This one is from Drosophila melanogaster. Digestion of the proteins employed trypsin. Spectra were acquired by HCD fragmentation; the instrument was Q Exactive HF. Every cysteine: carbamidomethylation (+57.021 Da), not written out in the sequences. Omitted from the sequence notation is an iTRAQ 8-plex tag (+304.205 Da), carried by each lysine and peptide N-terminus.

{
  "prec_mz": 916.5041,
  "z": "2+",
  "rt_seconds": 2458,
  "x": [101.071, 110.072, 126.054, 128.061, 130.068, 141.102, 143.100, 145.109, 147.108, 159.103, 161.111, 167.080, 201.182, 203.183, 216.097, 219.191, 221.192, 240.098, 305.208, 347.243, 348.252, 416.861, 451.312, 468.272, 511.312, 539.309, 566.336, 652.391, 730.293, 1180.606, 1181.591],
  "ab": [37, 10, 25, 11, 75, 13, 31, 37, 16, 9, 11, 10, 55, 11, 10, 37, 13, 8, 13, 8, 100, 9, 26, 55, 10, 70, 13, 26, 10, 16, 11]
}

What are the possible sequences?
YALPPGYEADK
Estimated probability: 99%
Other contenders: none found

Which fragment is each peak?
305.208 (tag ion); 451.312 (y1); 468.272 (b1); 511.312 (a2); 539.309 (b2); 566.336 (y2); 652.391 (b3); 1180.606 (y8)

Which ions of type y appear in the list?
y1, y2 and y8.

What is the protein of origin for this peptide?
Heat shock protein 23 (Hsp23, P02516), residues 118 to 128.

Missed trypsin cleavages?
Zero missed sites.

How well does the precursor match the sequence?
The error is -2.2 ppm, given a calculated m/z of 916.5061.